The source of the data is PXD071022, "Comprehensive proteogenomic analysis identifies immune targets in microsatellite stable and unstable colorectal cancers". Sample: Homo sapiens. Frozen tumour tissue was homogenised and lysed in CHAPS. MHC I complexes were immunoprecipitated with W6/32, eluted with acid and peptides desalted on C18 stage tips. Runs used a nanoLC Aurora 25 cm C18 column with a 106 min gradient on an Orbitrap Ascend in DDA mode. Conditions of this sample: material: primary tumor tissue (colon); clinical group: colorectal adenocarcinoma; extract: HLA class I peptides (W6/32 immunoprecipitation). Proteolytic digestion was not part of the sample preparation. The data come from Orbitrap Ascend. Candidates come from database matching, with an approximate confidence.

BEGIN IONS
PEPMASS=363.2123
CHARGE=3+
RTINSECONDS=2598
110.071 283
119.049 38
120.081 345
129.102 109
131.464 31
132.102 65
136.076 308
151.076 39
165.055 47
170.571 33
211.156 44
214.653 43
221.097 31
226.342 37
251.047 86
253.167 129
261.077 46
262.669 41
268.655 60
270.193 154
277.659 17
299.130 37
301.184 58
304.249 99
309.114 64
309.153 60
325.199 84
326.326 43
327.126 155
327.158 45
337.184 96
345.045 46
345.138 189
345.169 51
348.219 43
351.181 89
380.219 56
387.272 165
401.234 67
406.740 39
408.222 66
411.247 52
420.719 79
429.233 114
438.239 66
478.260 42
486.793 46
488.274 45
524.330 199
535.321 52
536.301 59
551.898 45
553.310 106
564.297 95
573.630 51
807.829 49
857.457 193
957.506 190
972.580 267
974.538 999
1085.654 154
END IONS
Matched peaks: 132.10 y1, 387.27 y3, 524.33 y4, 262.67 y4++, 974.54 y7, 270.19 b2, 401.23 b3, 564.30 b4, 351.18 b5++, 857.46 b6, 429.23 b6++, 957.51 y7-NH3, 253.17 b2-NH3, 420.72 b6-NH3++, 536.30 a4, 110.07 immonium H, 136.08 immonium Y
Top candidate: LRMYHRVL [secure, 99%]
Modifications: none
Theoretical neutral mass: 1086.6121 Da
Intensity explained: 50%
Cleavages seen: 7 of 7
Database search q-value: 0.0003
From protein: Probable ATP-dependent RNA helicase DDX60-like (DDX60L, Q5H9U9)
Protein's organism: Homo sapiens
Precursor neutral mass: 1086.615 Da